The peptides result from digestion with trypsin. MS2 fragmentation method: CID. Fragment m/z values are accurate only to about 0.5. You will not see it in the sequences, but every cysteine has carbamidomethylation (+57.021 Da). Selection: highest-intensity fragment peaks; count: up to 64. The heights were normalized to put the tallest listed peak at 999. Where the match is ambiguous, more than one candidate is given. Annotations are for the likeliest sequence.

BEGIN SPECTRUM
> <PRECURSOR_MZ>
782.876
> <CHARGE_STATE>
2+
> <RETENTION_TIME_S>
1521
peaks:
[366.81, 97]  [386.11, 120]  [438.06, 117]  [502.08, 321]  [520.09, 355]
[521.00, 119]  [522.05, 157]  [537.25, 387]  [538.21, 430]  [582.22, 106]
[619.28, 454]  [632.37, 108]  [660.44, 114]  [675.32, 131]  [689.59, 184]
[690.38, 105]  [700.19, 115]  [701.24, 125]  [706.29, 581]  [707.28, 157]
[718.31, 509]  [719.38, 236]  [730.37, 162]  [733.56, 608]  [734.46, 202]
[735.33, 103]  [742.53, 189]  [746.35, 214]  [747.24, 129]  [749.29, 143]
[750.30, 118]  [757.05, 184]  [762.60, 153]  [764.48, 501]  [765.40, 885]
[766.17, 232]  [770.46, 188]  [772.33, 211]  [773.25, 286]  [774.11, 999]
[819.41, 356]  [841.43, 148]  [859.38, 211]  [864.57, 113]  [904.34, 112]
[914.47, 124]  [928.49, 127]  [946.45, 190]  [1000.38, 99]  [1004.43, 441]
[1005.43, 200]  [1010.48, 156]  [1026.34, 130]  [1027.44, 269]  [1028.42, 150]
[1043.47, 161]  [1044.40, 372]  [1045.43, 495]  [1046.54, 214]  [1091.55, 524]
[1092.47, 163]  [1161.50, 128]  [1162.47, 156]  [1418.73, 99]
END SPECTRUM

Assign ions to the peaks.
y3-H2O+ or b4-NH3+ = 386.11, y5+ = 619.28, y12++ = 632.37, y6+ = 706.29, y6+ isotope = 707.28, b8+ = 746.35, b8+ isotope = 747.24, precursor-H2O++ = 774.11, y7+ = 819.41, b9-H2O+ = 841.43, b9+ = 859.38, b10-H2O+ = 928.49, b10+ = 946.45, y9+ = 1004.43, y9+ isotope = 1005.43, y10+ = 1091.55, y10+ isotope = 1092.47, b12+ = 1161.50, y11+ = 1162.47, b14+ = 1418.73

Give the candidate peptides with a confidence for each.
{"SVDTASGQLSSQEQK": "99%"}